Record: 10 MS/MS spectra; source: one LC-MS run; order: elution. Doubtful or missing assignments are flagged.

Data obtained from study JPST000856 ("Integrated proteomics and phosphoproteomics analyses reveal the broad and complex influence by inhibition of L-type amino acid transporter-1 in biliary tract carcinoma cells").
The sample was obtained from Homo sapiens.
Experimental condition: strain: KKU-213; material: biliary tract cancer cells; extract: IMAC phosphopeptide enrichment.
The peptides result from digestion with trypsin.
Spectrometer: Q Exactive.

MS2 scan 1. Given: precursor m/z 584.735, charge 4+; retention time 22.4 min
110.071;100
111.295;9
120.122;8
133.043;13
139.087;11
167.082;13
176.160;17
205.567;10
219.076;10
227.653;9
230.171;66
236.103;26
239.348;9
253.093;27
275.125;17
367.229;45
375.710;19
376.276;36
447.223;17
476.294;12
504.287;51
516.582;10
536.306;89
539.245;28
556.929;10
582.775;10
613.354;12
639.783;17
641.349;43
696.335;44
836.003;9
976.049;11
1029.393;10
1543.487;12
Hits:
1. [+229.1629]-HHHHDS[+79.9663]DSNS[+79.9663]PC[+57.0215]C[+57.0215]K[+229.1629]	0.90
Labelled peaks:
110.071;100 (immonium H)
111.295;9 (none)
120.122;8 (none)
133.043;13 (immonium C(cam))
139.087;11 (none)
167.082;13 (none)
176.160;17 (none)
205.567;10 (none)
219.076;10 (none)
227.653;9 (none)
230.171;66 (whole tag)
236.103;26 (none)
239.348;9 (none)
253.093;27 (internal-HD)
275.125;17 (internal-HH)
367.229;45 (b1)
375.710;19 (none)
376.276;36 (y1)
447.223;17 (b5++)
476.294;12 (a2)
504.287;51 (b2)
516.582;10 (none)
536.306;89 (y2)
539.245;28 (b7-H3PO4++)
556.929;10 (none)
582.775;10 (none)
613.354;12 (a3)
639.783;17 (b9-H3PO4++)
641.349;43 (b3)
696.335;44 (y3)
836.003;9 (none)
976.049;11 (none)
1029.393;10 (none)
1543.487;12 (none)

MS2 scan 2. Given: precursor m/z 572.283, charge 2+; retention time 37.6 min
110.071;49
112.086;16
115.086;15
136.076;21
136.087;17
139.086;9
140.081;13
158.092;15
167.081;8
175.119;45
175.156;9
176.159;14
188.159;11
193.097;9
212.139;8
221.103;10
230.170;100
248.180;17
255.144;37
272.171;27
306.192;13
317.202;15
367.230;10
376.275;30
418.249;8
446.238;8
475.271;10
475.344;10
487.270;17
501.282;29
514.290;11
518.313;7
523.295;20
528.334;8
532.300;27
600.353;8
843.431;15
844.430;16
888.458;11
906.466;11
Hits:
1. [+229.1629]-STS[+79.9663]LSSPR	0.90
2. [+229.1629]-STSLSS[+79.9663]PR	0.05
The site of the modification is ambiguous.
Labelled peaks (top candidate):
110.071;49 (none)
112.086;16 (immonium R-NH3)
115.086;15 (none)
136.076;21 (none)
136.087;17 (none)
139.086;9 (none)
140.081;13 (none)
158.092;15 (y1-NH3)
167.081;8 (none)
175.119;45 (y1)
175.156;9 (none)
176.159;14 (none)
188.159;11 (none)
193.097;9 (none)
212.139;8 (none)
221.103;10 (none)
230.170;100 (whole tag)
248.180;17 (none)
255.144;37 (y2-NH3)
272.171;27 (y2)
306.192;13 (none)
317.202;15 (b1)
367.230;10 (none)
376.275;30 (none)
418.249;8 (b2)
446.238;8 (y4)
475.271;10 (none)
475.344;10 (none)
487.270;17 (b3-H3PO4)
501.282;29 (none)
514.290;11 (none)
518.313;7 (none)
523.295;20 (precursor-H3PO4++)
528.334;8 (none)
532.300;27 (none)
600.353;8 (b4-H3PO4)
843.431;15 (none)
844.430;16 (none)
888.458;11 (none)
906.466;11 (none)

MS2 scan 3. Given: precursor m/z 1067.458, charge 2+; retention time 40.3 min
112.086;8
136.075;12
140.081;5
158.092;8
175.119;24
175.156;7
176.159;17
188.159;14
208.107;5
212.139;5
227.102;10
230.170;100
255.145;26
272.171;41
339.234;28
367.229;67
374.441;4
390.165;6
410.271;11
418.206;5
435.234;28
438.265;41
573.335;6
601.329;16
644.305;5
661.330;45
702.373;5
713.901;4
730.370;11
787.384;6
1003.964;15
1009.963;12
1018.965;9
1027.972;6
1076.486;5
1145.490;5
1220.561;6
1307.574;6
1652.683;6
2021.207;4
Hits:
1. [+229.1629]-HAYEGSSSGNSS[+79.9663]PEYPR	0.85
2. [+229.1629]-HAYEGSSSGNS[+79.9663]SPEYPR	0.05
The site of the modification is ambiguous.
Labelled peaks (top candidate):
112.086;8 (immonium R-NH3)
136.075;12 (immonium Y)
140.081;5 (none)
158.092;8 (y1-NH3)
175.119;24 (y1)
175.156;7 (none)
176.159;17 (none)
188.159;14 (none)
208.107;5 (none)
212.139;5 (none)
227.102;10 (internal-PE)
230.170;100 (whole tag)
255.145;26 (y2-NH3)
272.171;41 (y2)
339.234;28 (a1)
367.229;67 (b1)
374.441;4 (none)
390.165;6 (internal-PEY)
410.271;11 (a2)
418.206;5 (y3-NH3)
435.234;28 (y3)
438.265;41 (b2)
573.335;6 (a3)
601.329;16 (b3)
644.305;5 (y5-NH3)
661.330;45 (y5)
702.373;5 (a4)
713.901;4 (none)
730.370;11 (b4)
787.384;6 (b5)
1003.964;15 (none)
1009.963;12 (none)
1018.965;9 (none)
1027.972;6 (none)
1076.486;5 (none)
1145.490;5 (none)
1220.561;6 (none)
1307.574;6 (none)
1652.683;6 (none)
2021.207;4 (none)

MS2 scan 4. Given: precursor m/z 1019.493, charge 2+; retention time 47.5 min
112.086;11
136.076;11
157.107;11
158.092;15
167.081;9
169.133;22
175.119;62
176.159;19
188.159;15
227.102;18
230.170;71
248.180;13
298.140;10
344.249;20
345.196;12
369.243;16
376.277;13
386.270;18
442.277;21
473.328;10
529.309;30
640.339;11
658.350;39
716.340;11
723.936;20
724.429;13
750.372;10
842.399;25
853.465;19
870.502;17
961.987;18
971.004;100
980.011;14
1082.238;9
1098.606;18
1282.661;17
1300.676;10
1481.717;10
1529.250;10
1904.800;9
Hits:
1. [+229.1629]-RVQQEIDS[+79.9663]DESPVAR	0.99
Labelled peaks:
112.086;11 (immonium R-NH3)
136.076;11 (none)
157.107;11 (y1-H2O)
158.092;15 (y1-NH3)
167.081;9 (none)
169.133;22 (none)
175.119;62 (y1)
176.159;19 (none)
188.159;15 (none)
227.102;18 (none)
230.170;71 (whole tag)
248.180;13 (none)
298.140;10 (none)
344.249;20 (none)
345.196;12 (none)
369.243;16 (none)
376.277;13 (none)
386.270;18 (b1)
442.277;21 (y4)
473.328;10 (none)
529.309;30 (y5)
640.339;11 (y6-H2O)
658.350;39 (y6)
716.340;11 (none)
723.936;20 (none)
724.429;13 (b4-NH3)
750.372;10 (none)
842.399;25 (y8-H3PO4)
853.465;19 (b5-NH3)
870.502;17 (b5)
961.987;18 (none)
971.004;100 (none)
980.011;14 (none)
1082.238;9 (none)
1098.606;18 (b7)
1282.661;17 (b9-H3PO4)
1300.676;10 (none)
1481.717;10 (none)
1529.250;10 (none)
1904.800;9 (none)

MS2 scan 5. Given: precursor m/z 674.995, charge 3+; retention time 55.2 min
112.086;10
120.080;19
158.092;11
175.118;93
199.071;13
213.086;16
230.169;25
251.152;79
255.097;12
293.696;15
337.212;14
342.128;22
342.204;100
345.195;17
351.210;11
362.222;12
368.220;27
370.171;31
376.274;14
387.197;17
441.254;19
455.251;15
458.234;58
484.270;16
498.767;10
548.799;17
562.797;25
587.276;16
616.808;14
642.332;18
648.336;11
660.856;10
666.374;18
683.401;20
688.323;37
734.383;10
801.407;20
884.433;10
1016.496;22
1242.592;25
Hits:
1. [+229.1629]-DRLS[+79.9663]PESQLTEAPDR	0.99
Labelled peaks:
112.086;10 (immonium R-NH3)
120.080;19 (none)
158.092;11 (y1-NH3)
175.118;93 (y1)
199.071;13 (none)
213.086;16 (internal-PD)
230.169;25 (whole tag)
251.152;79 (b2++)
255.097;12 (none)
293.696;15 (none)
337.212;14 (none)
342.128;22 (none)
342.204;100 (b4-H3PO4++)
345.195;17 (b1)
351.210;11 (none)
362.222;12 (none)
368.220;27 (none)
370.171;31 (y3-NH3)
376.274;14 (none)
387.197;17 (y3)
441.254;19 (none)
455.251;15 (b6-H3PO4++)
458.234;58 (y4)
484.270;16 (b2-NH3)
498.767;10 (b7-H3PO4++)
548.799;17 (none)
562.797;25 (b8-H3PO4++)
587.276;16 (y5)
616.808;14 (none)
642.332;18 (precursor-H3PO4+++)
648.336;11 (none)
660.856;10 (none)
666.374;18 (none)
683.401;20 (b4-H3PO4)
688.323;37 (y6)
734.383;10 (b11-H3PO4++)
801.407;20 (y7)
884.433;10 (none)
1016.496;22 (y9)
1242.592;25 (y11)

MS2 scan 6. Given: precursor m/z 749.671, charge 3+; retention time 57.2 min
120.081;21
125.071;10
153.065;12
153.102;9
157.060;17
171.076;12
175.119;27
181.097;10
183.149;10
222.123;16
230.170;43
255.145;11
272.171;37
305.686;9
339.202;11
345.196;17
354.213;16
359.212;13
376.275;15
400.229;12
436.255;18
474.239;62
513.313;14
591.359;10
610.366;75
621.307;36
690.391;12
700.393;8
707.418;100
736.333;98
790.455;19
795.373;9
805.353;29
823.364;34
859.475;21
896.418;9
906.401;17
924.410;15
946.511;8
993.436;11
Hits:
1. [+229.1629]-EDFDSTSSSSST[+79.9663]PPLQPR	0.80
2. [+229.1629]-EDFDSTSSSSS[+79.9663]TPPLQPR	0.05
The site of the modification is ambiguous.
Labelled peaks (top candidate):
120.081;21 (immonium F)
125.071;10 (none)
153.065;12 (none)
153.102;9 (none)
157.060;17 (none)
171.076;12 (none)
175.119;27 (y1)
181.097;10 (none)
183.149;10 (none)
222.123;16 (none)
230.170;43 (whole tag)
255.145;11 (y2-NH3)
272.171;37 (y2)
305.686;9 (y5++)
339.202;11 (internal-PLQ)
345.196;17 (none)
354.213;16 (y6++)
359.212;13 (b1)
376.275;15 (none)
400.229;12 (y3)
436.255;18 (internal-PPLQ)
474.239;62 (b2)
513.313;14 (y4)
591.359;10 (none)
610.366;75 (y5)
621.307;36 (b3)
690.391;12 (y6-NH3)
700.393;8 (none)
707.418;100 (y6)
736.333;98 (b4)
790.455;19 (y7-H3PO4)
795.373;9 (a5)
805.353;29 (b5-H2O)
823.364;34 (b5)
859.475;21 (none)
896.418;9 (a6)
906.401;17 (b6-H2O)
924.410;15 (b6)
946.511;8 (none)
993.436;11 (b7-H2O)

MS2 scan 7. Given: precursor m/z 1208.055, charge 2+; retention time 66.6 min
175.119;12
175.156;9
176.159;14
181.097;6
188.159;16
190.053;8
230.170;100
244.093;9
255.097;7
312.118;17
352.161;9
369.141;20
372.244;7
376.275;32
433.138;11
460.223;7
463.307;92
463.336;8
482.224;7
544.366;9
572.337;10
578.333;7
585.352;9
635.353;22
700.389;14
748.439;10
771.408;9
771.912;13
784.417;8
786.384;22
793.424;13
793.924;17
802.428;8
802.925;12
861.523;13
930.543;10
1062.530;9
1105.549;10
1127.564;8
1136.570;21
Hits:
1. [+42.0106]-M[+15.9949]EGGLADGEPDRTS[+79.9663]LLGDSK[+229.1629]	0.90
2. [+42.0106]-M[+15.9949]EGGLADGEPDRT[+79.9663]SLLGDSK[+229.1629]	0.10
The site of the modification is ambiguous.
Labelled peaks (top candidate):
175.119;12 (none)
175.156;9 (none)
176.159;14 (none)
181.097;6 (none)
188.159;16 (none)
190.053;8 (b1)
230.170;100 (whole tag)
244.093;9 (internal-EGG)
255.097;7 (b2-CH4SO)
312.118;17 (b3-CH4SO)
352.161;9 (none)
369.141;20 (b4-CH4SO)
372.244;7 (none)
376.275;32 (y1)
433.138;11 (b4)
460.223;7 (none)
463.307;92 (y2)
463.336;8 (none)
482.224;7 (b5-CH4SO)
544.366;9 (none)
572.337;10 (none)
578.333;7 (y3)
585.352;9 (none)
635.353;22 (y4)
700.389;14 (y11-H3PO4++)
748.439;10 (y5)
771.408;9 (none)
771.912;13 (none)
784.417;8 (none)
786.384;22 (none)
793.424;13 (y13-H3PO4++)
793.924;17 (y13-H3PO4++ isotope)
802.428;8 (none)
802.925;12 (none)
861.523;13 (y6)
930.543;10 (y7-H3PO4)
1062.530;9 (none)
1105.549;10 (none)
1127.564;8 (none)
1136.570;21 (none)

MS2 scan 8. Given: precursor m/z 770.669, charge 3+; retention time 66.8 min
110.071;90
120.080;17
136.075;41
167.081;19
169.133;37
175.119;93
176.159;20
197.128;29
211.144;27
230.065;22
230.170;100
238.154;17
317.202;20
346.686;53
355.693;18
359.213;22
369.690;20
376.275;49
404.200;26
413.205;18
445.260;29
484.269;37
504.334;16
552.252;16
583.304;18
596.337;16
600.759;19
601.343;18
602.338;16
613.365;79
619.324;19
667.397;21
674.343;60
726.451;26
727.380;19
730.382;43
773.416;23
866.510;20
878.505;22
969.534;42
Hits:
1. [+229.1629]-SQSSHS[+79.9663]YDDS[+79.9663]TLPLIDR	0.45
2. [+229.1629]-SQSSHS[+79.9663]YDDST[+79.9663]LPLIDR	0.20
3. [+229.1629]-SQSS[+79.9663]HSYDDS[+79.9663]TLPLIDR	0.10
4. [+229.1629]-SQS[+79.9663]SHSYDDS[+79.9663]TLPLIDR	0.10
The site of the modification is ambiguous.
Labelled peaks (top candidate):
110.071;90 (immonium H)
120.080;17 (none)
136.075;41 (immonium Y)
167.081;19 (none)
169.133;37 (none)
175.119;93 (y1)
176.159;20 (none)
197.128;29 (none)
211.144;27 (none)
230.065;22 (none)
230.170;100 (whole tag)
238.154;17 (none)
317.202;20 (b1)
346.686;53 (none)
355.693;18 (none)
359.213;22 (none)
369.690;20 (b5-H2O++)
376.275;49 (none)
404.200;26 (none)
413.205;18 (b6-H3PO4++)
445.260;29 (b2)
484.269;37 (none)
504.334;16 (none)
552.252;16 (b8-H3PO4++)
583.304;18 (none)
596.337;16 (y5-NH3)
600.759;19 (none)
601.343;18 (none)
602.338;16 (none)
613.365;79 (y5)
619.324;19 (b4)
667.397;21 (none)
674.343;60 (none)
726.451;26 (y6)
727.380;19 (none)
730.382;43 (none)
773.416;23 (none)
866.510;20 (none)
878.505;22 (none)
969.534;42 (none)

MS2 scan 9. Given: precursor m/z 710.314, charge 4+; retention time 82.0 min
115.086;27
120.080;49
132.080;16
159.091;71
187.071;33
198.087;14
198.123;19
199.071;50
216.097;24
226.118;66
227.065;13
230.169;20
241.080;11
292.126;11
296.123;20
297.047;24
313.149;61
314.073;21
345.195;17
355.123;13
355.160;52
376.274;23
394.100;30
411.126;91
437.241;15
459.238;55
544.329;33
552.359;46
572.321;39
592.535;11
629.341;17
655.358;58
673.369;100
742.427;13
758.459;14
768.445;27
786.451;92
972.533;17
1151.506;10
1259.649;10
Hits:
1. [+229.1629]-DNLTLWTADNAGEEGGEAPQEPQS[+79.9663]	0.90
Labelled peaks:
115.086;27 (none)
120.080;49 (none)
132.080;16 (none)
159.091;71 (immonium W)
187.071;33 (internal-AD)
198.087;14 (none)
198.123;19 (internal-PQ-CO)
199.071;50 (none)
216.097;24 (y2-H3PO4)
226.118;66 (internal-PQ)
227.065;13 (none)
230.169;20 (whole tag)
241.080;11 (none)
292.126;11 (none)
296.123;20 (none)
297.047;24 (y2-NH3)
313.149;61 (y3-H3PO4)
314.073;21 (y2)
345.195;17 (b1)
355.123;13 (none)
355.160;52 (internal-PQE)
376.274;23 (none)
394.100;30 (y3-NH3)
411.126;91 (y3)
437.241;15 (none)
459.238;55 (b2)
544.329;33 (a3)
552.359;46 (none)
572.321;39 (b3)
592.535;11 (none)
629.341;17 (none)
655.358;58 (b4-H2O)
673.369;100 (b4)
742.427;13 (none)
758.459;14 (a5)
768.445;27 (b5-H2O)
786.451;92 (b5)
972.533;17 (b6)
1151.506;10 (none)
1259.649;10 (b9)

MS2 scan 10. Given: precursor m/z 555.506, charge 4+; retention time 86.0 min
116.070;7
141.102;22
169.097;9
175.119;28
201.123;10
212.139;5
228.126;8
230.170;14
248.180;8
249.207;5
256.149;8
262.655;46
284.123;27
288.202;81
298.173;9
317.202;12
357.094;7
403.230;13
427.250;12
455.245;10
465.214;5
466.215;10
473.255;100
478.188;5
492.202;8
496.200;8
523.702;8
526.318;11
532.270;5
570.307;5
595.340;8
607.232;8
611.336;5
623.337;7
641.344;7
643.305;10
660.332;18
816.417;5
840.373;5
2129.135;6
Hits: unassigned